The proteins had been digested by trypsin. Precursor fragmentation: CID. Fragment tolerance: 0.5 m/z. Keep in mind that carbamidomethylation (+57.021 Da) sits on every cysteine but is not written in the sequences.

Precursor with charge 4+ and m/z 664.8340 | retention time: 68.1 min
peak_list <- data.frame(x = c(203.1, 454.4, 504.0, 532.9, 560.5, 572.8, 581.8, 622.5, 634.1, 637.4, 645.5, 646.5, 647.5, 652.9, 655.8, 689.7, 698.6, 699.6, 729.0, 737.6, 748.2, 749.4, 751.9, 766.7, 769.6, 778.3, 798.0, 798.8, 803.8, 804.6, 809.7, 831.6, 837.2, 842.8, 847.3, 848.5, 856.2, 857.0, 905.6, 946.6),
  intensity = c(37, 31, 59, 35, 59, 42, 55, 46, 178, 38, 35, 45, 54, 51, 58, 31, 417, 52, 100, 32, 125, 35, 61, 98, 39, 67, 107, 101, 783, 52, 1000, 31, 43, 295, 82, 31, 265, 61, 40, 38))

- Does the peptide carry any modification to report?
  No.

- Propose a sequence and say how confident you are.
  MVEIKDMVDTVEFLVSSKADMIR - 99%

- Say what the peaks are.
  a2 203.1, y8++ 454.4, y10++ 560.5, b10++ 581.8, y11++ 634.1, y12++ 698.6, y19+++ 729.0, y13++ 748.2, y20+++ 766.7, b13++ 769.6, y21-H2O+++ or y21-NH3+++ 803.8, y21+++ 809.7, y22+++ 842.8, b7 847.3, b7 13C 848.5, y15++ 856.2, y16++ 905.6, b8 946.6